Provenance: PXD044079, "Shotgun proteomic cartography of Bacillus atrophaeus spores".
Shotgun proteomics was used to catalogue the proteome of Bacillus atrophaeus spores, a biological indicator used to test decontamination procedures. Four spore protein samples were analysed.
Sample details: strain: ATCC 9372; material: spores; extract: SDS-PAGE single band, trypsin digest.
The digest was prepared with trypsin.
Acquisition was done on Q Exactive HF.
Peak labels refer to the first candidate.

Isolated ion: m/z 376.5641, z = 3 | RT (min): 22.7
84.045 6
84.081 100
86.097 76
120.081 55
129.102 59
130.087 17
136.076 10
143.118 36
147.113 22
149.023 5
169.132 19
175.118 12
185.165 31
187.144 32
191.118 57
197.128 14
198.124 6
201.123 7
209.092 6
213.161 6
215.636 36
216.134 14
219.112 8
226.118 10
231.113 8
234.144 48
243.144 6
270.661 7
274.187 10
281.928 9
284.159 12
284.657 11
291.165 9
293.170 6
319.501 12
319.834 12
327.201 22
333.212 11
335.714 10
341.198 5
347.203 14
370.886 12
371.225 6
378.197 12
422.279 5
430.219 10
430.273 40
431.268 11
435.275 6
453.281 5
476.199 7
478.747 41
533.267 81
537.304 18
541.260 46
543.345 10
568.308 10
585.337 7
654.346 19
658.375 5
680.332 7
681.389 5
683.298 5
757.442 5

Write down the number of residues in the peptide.
It contains 10 residues.

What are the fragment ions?
147.113 y1 | 234.144 y2 | 333.212 y3 | 215.636 y4²⁺ | 543.345 y5 | 658.375 y6 | 757.442 y7 | 243.144 b2 | 585.337 b5 | 293.170 b5²⁺ | 129.102 y1-H2O | 130.087 y1-NH3 | 216.134 y2-H2O | 226.118 b2-NH3 | 453.281 b4-NH3 | 568.308 b5-NH3 | 284.657 b5-NH3²⁺ | 681.389 b6-NH3 | 341.198 b6-NH3²⁺ | 370.886 p-NH3³⁺ | 284.159 int. PVS | 84.081 K-NH3 immonium | 86.097 L/I immonium

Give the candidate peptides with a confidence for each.
  KNKVDLPVSK (confidence 99%)

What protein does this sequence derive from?
3-hydroxyisobutyrate dehydrogenase (BATR1942_02815, A0ABM5LUM6), residues 252 to 261.

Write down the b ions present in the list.
b2 and b5.